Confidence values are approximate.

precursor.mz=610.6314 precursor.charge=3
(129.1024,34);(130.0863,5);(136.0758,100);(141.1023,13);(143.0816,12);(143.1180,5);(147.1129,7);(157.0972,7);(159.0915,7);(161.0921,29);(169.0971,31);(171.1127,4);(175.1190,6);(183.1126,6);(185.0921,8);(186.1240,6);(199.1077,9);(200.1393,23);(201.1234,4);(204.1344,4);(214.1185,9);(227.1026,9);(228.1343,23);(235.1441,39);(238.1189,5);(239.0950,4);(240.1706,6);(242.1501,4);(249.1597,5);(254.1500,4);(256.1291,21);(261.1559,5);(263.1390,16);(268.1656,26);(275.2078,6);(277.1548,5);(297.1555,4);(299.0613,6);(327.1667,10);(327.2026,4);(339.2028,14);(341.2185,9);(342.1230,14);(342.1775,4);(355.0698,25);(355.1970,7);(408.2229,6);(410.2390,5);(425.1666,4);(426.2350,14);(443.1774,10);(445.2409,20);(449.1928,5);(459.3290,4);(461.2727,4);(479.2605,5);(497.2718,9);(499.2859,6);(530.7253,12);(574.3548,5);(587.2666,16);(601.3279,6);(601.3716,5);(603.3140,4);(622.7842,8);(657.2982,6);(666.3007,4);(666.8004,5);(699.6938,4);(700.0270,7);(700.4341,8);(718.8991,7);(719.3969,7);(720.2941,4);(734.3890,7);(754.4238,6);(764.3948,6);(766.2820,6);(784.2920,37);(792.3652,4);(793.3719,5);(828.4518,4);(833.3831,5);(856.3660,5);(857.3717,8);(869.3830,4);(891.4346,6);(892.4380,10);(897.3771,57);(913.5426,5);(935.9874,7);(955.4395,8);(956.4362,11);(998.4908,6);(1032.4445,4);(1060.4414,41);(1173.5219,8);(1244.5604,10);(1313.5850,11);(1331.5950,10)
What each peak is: [(136.0758, "imm Y"), (143.0816, "y2-H2O"), (161.0921, "y2"), (214.1185, "y3-H2O"), (238.1189, "ASP-H2O internal"), (242.1501, "AVA internal"), (256.1291, "ASP internal"), (268.1656, "PAV internal"), (327.1667, "ASPA internal"), (339.2028, "PAVA internal"), (342.1230, "b3"), (355.1970, "SPAV internal"), (410.2390, "PAVAA internal"), (443.1774, "PESE internal"), (449.1928, "b8^2+"), (461.2727, "IYLA internal"), (499.2859, "y6"), (530.7253, "b9^2+"), (587.2666, "b10^2+"), (622.7842, "b11^2+"), (657.2982, "b12-H2O^2+"), (666.3007, "b12^2+"), (666.8004, "b12^2+ iso1"), (720.2941, "b7-CH4SO"), (766.2820, "b7-H2O"), (784.2920, "b7"), (833.3831, "b8-CH4SO"), (869.3830, "a8"), (897.3771, "b8"), (1032.4445, "a9"), (1060.4414, "b9"), (1173.5219, "b10"), (1244.5604, "b11"), (1313.5850, "b12-H2O"), (1331.5950, "b12")]
Best match: M(ox)GHPESEIYLASPAVAAA
Assignment confidence: 85%
PTMs: oxidation on M1; Chemical formula: C80H124N20O27S; Theoretical neutral mass: 1828.8666 Da; Intensity explained: 48%; Backbone bonds with an ion: 8 of 17; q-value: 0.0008; Protein: 3-isopropylmalate dehydratase large subunit (leuC, A3DHI4); Position in protein: 389-406; Protein's organism: Acetivibrio thermocellus; Neutral mass: 1828.872 Da; Termini: one end was not made by the enzyme; Order not shown by the fragments: M1-H3, P4-E7, P13-A16

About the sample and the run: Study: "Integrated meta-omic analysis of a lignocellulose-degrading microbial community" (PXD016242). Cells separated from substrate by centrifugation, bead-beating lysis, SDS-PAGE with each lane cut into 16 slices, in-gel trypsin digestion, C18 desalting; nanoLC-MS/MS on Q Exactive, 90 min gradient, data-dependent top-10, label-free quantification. The sample: organism: SEM1b microbial consortium (Ruminiclostridium thermocellum, Coprothermobacter proteolyticus, Methanothermobacter thermautotrophicus and others); material: cells from culture; medium: spruce cellulose medium; time: 38 h. Protease for the digest: trypsin. Instrument: Q Exactive; fragmentation: HCD.